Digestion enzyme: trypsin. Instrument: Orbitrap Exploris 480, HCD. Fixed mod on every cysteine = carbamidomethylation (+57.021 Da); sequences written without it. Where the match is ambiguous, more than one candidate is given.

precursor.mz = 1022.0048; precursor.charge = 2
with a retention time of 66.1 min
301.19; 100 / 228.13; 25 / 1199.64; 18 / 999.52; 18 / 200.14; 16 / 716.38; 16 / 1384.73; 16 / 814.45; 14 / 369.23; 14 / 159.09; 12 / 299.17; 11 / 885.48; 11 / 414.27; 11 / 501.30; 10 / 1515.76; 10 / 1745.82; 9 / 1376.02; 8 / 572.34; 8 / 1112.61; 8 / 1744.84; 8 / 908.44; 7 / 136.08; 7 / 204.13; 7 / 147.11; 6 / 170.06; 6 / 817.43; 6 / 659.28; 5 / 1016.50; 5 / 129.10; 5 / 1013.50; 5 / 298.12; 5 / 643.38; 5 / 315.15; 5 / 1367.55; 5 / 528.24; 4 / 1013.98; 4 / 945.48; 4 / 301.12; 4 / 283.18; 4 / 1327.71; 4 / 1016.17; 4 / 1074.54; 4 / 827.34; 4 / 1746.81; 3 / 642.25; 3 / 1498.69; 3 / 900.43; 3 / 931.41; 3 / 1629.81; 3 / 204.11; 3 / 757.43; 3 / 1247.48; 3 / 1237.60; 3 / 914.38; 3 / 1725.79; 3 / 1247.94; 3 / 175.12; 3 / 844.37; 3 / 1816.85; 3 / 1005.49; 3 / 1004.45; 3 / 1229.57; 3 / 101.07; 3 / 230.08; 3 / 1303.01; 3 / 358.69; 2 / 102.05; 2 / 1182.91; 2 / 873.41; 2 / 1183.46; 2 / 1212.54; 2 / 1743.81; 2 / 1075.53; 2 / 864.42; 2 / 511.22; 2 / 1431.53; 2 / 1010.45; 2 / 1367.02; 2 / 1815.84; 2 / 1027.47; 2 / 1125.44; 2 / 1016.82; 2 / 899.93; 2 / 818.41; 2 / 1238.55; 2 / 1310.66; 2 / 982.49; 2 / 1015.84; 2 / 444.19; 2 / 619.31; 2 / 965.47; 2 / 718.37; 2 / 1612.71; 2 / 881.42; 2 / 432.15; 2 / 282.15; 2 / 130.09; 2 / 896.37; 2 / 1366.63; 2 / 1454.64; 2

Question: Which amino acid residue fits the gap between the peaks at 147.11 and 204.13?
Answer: A gap of 57.02 fits glycine (G), residue mass 57.02.

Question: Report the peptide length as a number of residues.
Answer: It contains 21 residues.

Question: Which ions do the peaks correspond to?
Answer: y1 = 147.11 | y2 = 204.13 | y3 = 301.19 | y4 = 414.27 | y5 = 501.30 | y6 = 572.34 | y7 = 643.38 | y8 = 757.43 | y9 = 814.45 | y10 = 885.48 | y11 = 999.52 | y12 = 1112.61 | y13 = 1199.64 | y14 = 1327.71 | y15 = 1384.73 | y16 = 1515.76 | y17 = 1629.81 | y18 = 1744.84 | y19^2 = 908.44 | b2 = 228.13 | b3 = 299.17 | b5 = 528.24 | b6 = 659.28 | b8 = 844.37 | b9 = 931.41 | b12 = 1229.57 | y1-H2O = 129.10 | y1-NH3 = 130.09 | y3-H2O = 283.18 | y11-NH3 = 982.49 | y14-NH3 = 1310.66 | y18-NH3^2 = 864.42 | y19-NH3^2 = 899.93 | b3-NH3 = 282.15 | b5-NH3 = 511.22 | b6-NH3 = 642.25 | b8-NH3 = 827.34 | b9-NH3 = 914.38 | b10-NH3 = 1027.47 | b12-NH3 = 1212.54 | b15-NH3 = 1454.64 | b17-NH3 = 1612.71 | b18-NH3 = 1725.79 | a2 = 200.14 | prec-NH3^2 = 1013.50 | internal N(deam)N = 230.08 | internal AN(deam)N = 301.12 | internal AN(deam)NM = 432.15 | imm(Q) = 101.07 | y19-NH3^2 13C = 900.43 | y18 13C = 1745.82

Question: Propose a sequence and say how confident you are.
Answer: NLAN(deam)NMGQSLNAGNAASLPGK (prob. 90%); or NLANN(deam)MGQSLNAGNAASLPGK (prob. 10%)
The site of the modification is ambiguous.

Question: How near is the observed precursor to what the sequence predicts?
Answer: +4.9 ppm, based on a calculated m/z of 1021.9998.

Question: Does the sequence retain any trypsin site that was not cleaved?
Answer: Count: 0.

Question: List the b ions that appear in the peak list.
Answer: b2, b3, b5, b6, b8, b9 and b12.